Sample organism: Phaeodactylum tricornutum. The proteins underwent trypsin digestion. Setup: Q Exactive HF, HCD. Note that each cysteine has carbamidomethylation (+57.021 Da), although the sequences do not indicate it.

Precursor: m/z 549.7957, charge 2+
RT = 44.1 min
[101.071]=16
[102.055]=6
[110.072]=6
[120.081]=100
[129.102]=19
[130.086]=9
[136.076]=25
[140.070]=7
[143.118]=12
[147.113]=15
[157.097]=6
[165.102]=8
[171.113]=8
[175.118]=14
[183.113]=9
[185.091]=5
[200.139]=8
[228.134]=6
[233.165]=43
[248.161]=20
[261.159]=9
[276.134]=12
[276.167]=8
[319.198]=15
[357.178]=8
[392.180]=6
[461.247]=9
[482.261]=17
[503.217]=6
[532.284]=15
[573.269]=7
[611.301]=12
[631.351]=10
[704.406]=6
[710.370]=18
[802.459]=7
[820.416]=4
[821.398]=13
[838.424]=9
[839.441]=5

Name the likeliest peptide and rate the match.
LFQVEYATK (0.99)

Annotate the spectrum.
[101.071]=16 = imm. Q
[102.055]=6 = imm. E
[110.072]=6 = unknown
[120.081]=100 = imm. F
[129.102]=19 = y1-H2O+
[130.086]=9 = y1-NH3+
[136.076]=25 = imm. Y
[140.070]=7 = unknown
[143.118]=12 = unknown
[147.113]=15 = y1+
[157.097]=6 = unknown
[165.102]=8 = unknown
[171.113]=8 = unknown
[175.118]=14 = unknown
[183.113]=9 = unknown
[185.091]=5 = unknown
[200.139]=8 = internal QV-CO
[228.134]=6 = internal QV
[233.165]=43 = a2+
[248.161]=20 = y2+
[261.159]=9 = b2+
[276.134]=12 = internal FQ
[276.167]=8 = unknown
[319.198]=15 = y3+
[357.178]=8 = internal QVE
[392.180]=6 = internal VEY
[461.247]=9 = unknown
[482.261]=17 = y4+
[503.217]=6 = unknown
[532.284]=15 = unknown
[573.269]=7 = unknown
[611.301]=12 = y5+
[631.351]=10 = unknown
[704.406]=6 = unknown
[710.370]=18 = y6+
[802.459]=7 = unknown
[820.416]=4 = y7-H2O+
[821.398]=13 = y7-NH3+
[838.424]=9 = y7+
[839.441]=5 = unknown